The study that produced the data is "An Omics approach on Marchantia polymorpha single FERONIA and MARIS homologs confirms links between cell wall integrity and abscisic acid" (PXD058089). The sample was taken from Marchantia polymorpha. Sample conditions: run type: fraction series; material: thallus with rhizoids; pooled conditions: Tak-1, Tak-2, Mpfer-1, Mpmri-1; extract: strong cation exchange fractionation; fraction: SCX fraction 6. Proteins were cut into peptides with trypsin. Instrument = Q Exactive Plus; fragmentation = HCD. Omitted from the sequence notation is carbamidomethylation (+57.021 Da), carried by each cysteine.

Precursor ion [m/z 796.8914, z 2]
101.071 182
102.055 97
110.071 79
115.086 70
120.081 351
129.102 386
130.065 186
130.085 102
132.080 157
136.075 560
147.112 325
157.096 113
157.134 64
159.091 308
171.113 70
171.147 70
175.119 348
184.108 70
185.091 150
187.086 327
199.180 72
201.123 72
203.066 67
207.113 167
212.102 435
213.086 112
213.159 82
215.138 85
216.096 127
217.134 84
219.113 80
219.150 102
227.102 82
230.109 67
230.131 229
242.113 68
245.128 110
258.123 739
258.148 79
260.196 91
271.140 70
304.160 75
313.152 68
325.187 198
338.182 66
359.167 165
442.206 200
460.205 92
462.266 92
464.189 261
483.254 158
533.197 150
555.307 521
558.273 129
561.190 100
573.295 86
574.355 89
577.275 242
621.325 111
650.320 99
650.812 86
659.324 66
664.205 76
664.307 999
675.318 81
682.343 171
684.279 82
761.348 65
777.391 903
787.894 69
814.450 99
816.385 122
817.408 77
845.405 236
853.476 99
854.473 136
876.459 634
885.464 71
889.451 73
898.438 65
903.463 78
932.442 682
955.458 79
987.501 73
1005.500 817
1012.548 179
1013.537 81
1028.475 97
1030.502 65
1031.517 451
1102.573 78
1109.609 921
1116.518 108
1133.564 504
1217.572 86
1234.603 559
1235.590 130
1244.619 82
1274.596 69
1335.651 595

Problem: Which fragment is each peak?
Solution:
mz,ion
175.119,y1 +R
304.160,y2 +E
464.189,y3 +C
577.275,y4 +L
664.307,y5 +S
777.391,y6 +I
876.459,y7 +V
1005.500,y8 +E
1133.564,y9 +Q
1234.603,y10 +T
1335.651,y11 +T
258.123,b2 +AW
359.167,b3 +T
816.385,b7
558.273,y9-H2O 2+
1217.572,y10-NH3
659.324,y11-H2O 2+
442.206,b4-H2O
230.131,a2
201.123,internal IS
213.159,internal VI
460.205,internal TTQE
101.071,imm. Q
102.055,imm. E
159.091,imm. W

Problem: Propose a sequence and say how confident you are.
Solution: {"AWTTQEVISLCER": 0.99}
Further peaks fit a co-eluting peptide: SDDGWVSYGYSSLR, 2+, precursor 796.35. Ions: b2 203.066, y4 462.266, b5 561.190, y8 932.442, y9 1031.517